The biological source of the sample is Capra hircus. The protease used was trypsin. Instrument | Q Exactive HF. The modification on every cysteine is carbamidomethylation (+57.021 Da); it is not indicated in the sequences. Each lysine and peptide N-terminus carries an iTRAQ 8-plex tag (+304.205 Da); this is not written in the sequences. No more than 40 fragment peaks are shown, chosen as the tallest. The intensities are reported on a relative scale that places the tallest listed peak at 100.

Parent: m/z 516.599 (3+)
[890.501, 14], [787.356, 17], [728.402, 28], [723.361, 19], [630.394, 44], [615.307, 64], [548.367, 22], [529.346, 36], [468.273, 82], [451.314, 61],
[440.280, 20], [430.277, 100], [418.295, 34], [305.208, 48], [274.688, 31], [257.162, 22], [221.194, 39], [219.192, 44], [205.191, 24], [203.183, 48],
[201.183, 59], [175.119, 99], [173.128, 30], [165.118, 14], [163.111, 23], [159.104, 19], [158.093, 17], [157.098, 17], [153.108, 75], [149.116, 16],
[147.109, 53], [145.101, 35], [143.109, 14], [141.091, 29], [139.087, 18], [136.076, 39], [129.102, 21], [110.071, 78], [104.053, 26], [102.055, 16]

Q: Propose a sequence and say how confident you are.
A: YM[+15.9949]DGMTVGVVR 99%

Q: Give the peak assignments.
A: 104.053 (Imm-M), 136.076 (Imm-Y), 158.093 (y1-NH3), 175.119 (y1), 257.162 (y2-NH3), 430.277 (y4), 440.280 (a1), 468.273 (b1), 529.346 (y5), 615.307 (b2), 630.394 (y6), 723.361 (b4-CH4SO), 787.356 (b4)

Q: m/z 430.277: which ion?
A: At m/z 430.277: y4, corresponding to the last 4 residues (GVVR), charge 1+.

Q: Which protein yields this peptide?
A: Fibulin-1 (A0A8C2QRU1), residues 894 to 904 (other genes whose proteins hold it: 3).

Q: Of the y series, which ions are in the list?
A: y1, y4, y5 and y6.

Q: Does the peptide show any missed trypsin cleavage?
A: It has none.